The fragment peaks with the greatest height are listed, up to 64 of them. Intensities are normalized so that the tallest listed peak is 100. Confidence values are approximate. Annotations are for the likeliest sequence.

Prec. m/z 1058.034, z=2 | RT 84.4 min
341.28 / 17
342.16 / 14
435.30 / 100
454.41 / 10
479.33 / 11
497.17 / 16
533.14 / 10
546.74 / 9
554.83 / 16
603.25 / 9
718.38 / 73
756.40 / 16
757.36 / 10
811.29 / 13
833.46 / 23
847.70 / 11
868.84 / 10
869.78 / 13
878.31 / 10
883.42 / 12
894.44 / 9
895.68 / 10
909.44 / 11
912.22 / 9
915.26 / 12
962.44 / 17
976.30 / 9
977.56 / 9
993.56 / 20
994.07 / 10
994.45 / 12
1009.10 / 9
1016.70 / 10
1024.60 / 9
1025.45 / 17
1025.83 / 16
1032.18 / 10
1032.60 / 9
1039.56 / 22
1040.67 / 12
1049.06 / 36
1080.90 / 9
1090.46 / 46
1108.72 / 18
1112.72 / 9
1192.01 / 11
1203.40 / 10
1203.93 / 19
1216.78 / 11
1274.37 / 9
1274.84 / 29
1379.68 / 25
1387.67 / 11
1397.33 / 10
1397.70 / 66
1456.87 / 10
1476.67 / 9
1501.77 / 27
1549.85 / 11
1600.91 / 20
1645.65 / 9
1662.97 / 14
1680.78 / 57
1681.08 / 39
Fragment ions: [(435.30, "y3"), (497.17, "b5-H2O"), (718.38, "y6"), (833.46, "y7"), (894.44, "b9-H2O"), (962.44, "y8"), (993.56, "y18++"), (1025.45, "b10"), (1049.06, "precursor-H2O++"), (1090.46, "y9"), (1203.40, "y10"), (1274.84, "y11"), (1379.68, "b13-H2O"), (1387.67, "y12"), (1397.70, "b13"), (1501.77, "y13"), (1600.91, "y14"), (1662.97, "b16-H2O"), (1680.78, "b16")]
Top hit: ELSNAVNLAIKEDAPDPYR
Assignment confidence: 0.98
Next best: n/a
Modified residues: none | Molecular formula: C92H147N25O32 | Explained intensity: 53% | Backbone bonds with an ion: 11 of 18 | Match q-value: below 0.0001 | Source protein: Cyclic nucleotide-binding domain-containing protein (AB1Y20_006980, A0AB34J013) | Species: Prymnesium parvum | Measured neutral mass: 2114.053 Da

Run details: Taxonomy: Prymnesium parvum. Protease used: trypsin. Instrument: Orbitrap Fusion; fragmentation: CID. MS2 resolution: low (0.5 m/z tolerance).